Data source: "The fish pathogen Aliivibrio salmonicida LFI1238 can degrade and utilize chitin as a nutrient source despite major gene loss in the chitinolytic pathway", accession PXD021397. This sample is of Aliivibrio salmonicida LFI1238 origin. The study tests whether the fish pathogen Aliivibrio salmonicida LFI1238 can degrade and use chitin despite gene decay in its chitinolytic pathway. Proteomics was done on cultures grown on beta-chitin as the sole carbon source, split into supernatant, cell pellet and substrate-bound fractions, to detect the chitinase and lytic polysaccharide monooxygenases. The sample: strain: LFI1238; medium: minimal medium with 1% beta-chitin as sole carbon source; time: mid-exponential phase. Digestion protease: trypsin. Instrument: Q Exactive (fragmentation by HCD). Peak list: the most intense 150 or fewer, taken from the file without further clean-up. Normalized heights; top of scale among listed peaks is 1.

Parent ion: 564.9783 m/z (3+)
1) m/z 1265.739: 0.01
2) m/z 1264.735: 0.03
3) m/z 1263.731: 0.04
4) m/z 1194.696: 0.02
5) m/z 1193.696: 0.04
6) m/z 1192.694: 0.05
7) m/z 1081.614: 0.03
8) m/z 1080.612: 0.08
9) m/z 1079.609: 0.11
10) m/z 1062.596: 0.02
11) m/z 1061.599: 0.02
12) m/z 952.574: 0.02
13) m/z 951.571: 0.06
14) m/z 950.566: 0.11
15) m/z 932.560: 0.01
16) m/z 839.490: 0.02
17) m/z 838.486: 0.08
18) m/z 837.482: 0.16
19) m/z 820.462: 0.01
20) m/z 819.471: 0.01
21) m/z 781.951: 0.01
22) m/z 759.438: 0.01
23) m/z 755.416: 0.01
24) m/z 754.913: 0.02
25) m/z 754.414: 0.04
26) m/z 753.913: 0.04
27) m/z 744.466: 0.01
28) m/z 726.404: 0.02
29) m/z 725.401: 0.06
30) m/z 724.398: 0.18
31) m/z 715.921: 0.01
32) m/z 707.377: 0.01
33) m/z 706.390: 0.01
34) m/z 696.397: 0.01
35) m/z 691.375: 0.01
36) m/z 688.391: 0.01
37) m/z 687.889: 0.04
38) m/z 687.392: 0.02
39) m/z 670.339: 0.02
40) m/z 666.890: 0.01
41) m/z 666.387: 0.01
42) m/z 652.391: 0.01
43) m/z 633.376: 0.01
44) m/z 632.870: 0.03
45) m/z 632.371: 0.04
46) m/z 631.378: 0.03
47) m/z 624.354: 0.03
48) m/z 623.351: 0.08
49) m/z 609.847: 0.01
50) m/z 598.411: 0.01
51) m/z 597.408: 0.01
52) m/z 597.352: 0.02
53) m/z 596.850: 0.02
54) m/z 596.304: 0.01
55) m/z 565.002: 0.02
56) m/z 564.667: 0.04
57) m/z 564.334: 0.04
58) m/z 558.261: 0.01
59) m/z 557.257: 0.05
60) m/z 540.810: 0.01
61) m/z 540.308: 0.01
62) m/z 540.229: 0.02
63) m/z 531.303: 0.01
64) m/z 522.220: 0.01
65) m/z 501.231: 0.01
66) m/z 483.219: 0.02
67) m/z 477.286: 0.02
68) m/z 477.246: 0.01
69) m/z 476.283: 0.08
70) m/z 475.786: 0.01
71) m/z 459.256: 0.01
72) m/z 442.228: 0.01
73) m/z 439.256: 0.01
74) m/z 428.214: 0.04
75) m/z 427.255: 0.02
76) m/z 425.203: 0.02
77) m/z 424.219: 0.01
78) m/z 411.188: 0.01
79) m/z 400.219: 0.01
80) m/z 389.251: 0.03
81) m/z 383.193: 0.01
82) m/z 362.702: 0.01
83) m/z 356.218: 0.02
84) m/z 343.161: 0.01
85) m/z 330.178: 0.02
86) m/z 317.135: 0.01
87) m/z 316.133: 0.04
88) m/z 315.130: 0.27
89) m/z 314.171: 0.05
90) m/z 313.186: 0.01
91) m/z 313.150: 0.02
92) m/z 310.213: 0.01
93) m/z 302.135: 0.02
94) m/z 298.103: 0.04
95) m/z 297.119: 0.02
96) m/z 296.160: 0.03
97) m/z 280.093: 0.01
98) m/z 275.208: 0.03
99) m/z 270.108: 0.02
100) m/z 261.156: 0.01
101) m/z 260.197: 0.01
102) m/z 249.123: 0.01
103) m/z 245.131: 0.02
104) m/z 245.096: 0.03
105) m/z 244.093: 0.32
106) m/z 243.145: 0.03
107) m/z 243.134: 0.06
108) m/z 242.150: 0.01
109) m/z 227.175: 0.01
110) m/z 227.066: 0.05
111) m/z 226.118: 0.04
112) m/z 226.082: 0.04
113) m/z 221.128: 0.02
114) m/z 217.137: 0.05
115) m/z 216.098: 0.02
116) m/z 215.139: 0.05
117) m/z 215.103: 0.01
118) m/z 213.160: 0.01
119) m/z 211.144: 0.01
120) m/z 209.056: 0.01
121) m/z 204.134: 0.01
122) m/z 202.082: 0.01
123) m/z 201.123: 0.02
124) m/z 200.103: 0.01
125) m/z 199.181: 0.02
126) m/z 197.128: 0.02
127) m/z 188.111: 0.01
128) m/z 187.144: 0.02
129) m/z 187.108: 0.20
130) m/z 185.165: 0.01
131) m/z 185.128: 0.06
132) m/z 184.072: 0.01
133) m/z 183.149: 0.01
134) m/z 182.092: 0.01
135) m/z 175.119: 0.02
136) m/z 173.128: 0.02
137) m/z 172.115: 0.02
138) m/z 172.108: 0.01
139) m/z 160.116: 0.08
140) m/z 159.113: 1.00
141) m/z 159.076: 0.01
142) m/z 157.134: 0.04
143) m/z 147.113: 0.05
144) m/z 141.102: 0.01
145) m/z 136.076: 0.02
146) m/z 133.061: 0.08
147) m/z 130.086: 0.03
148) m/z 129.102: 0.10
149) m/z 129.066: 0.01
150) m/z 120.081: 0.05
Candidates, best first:
1. SVDQALEILTFSNKK - 0.99
Molecular formula: C75H125N19O25; Neutral mass: 1691.913 Da; Residues whose order the peaks leave open: S1-V2
Fragment ions:
- a2, 159.113
- int DQ, 244.093
- int DQA, 315.130
- b2, 187.108
- y6, 724.398
- y7, 837.482
- y8, 950.566
- y9, 1079.609
- y1-H2O, 129.102
- y4, 476.283
- a2 M+1, 160.116
- y5, 623.351
- y7 M+1, 838.486
- y9 M+1, 1080.612
- int LE, 243.134
- y6 M+1, 725.401
- int AL, 185.128
- y8 M+1, 951.571
- y10, 1192.694
- imm(F), 120.081
- int ALE, 314.171
- int LT, 215.139
- y1, 147.113
- int DQA M+1, 316.133
- int AL-CO, 157.134
- int DQAL, 428.214
- y11, 1263.731
- y13^2+, 753.913
- y13^2+ M+1, 754.414
- y12-NH3^2+, 687.889
- y10 M+1, 1193.696
- y11^2+, 632.371
- y1-NH3, 130.086
- int DQ M+1, 245.096
- y2, 275.208
- y3, 389.251
- y11 M+1, 1264.735
- y5 M+1, 624.354
- y9 M+2, 1081.614
- int NK, 243.145
- int ALE-H2O, 296.160
- y11^2+ M+1, 632.870
- b3, 302.135
- int TF-CO, 221.128
- y4 M+1, 477.286
- y13^2+ M+2, 754.913
- int DQ-CO, 216.098
- y10 M+2, 1194.696
- y9-H2O, 1061.599
- y8 M+2, 952.574
- y7 M+2, 839.490
- int LT-CO, 187.144
- int ALEI, 427.255
- int IL-CO, 199.181
- int LT-H2O, 197.128
- y9-H2O M+1, 1062.596
- y10^2+, 596.850
- y10^2+ M+1, 597.352
- int LEI, 356.218
- y6 M+2, 726.404
- int SNK, 330.178
- b5-H2O, 483.219
- y12-H2O^2+, 687.392
- int TF, 249.123
- y11 M+2, 1265.739
- y9^2+, 540.308
- int IL, 227.175
- y9-H2O^2+, 531.303
- y8^2+, 475.786
- int SN, 202.082
- y6-NH3, 707.377
- y7-H2O, 819.471
- y12-NH3^2+ M+1, 688.391
- y13^2+ M+3, 755.416
- int QA, 200.103
- y7-NH3, 820.462
- int QAL, 313.186
- b2 M+1, 188.111
- b5, 501.231
- y4-NH3, 459.256
- y6^2+, 362.702
- y6-H2O, 706.390
- int QALE, 442.228
- int FSNK, 477.246
- y11^2+ M+2, 633.376
- y9^2+ M+1, 540.810
- int QA-CO, 172.108
- int VD, 215.103
- int VDQ, 343.161
- int SN-H2O, 184.072
- y8-H2O, 932.560
- b6-H2O, 596.304
- int DQA M+2, 317.135
- y12^2+, 696.397